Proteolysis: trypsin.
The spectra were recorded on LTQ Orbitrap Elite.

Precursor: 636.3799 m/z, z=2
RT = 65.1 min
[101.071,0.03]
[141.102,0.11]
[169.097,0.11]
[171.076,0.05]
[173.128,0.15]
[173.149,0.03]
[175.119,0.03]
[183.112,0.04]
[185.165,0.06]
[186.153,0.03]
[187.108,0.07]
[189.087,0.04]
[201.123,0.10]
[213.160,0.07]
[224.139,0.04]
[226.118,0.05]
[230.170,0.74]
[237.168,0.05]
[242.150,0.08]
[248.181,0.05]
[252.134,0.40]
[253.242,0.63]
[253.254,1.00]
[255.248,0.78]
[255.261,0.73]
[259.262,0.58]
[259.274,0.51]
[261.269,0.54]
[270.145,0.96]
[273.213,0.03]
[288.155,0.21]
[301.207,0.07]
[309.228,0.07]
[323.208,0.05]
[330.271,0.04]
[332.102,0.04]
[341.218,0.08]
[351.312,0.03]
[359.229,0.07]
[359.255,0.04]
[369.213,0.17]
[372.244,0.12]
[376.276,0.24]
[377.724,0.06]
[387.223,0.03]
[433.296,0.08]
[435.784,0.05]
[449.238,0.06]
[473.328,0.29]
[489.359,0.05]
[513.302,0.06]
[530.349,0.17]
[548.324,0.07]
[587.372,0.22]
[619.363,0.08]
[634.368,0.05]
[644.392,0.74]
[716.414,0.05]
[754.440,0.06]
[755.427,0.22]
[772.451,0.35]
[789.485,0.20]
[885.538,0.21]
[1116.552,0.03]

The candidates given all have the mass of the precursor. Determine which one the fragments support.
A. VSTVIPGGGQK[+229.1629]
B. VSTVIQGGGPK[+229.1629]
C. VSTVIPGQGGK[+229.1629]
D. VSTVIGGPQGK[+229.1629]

The answer is B.

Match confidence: almost certain, 99%
Peak identities: {"b3-H2O": 270.145, "whole tag": 230.170, "y5": 644.392, "y6": 772.451, "y2": 473.328, "y1": 376.276, "y6-NH3": 755.427, "y4": 587.372, "y7": 885.538, "b3": 288.155, "b4-H2O": 369.213, "y3": 530.349, "b2-H2O": 169.097, "internal-VIQ": 341.218, "b2": 187.108, "a4": 359.229, "imm(Q)": 101.071, "b4": 387.223}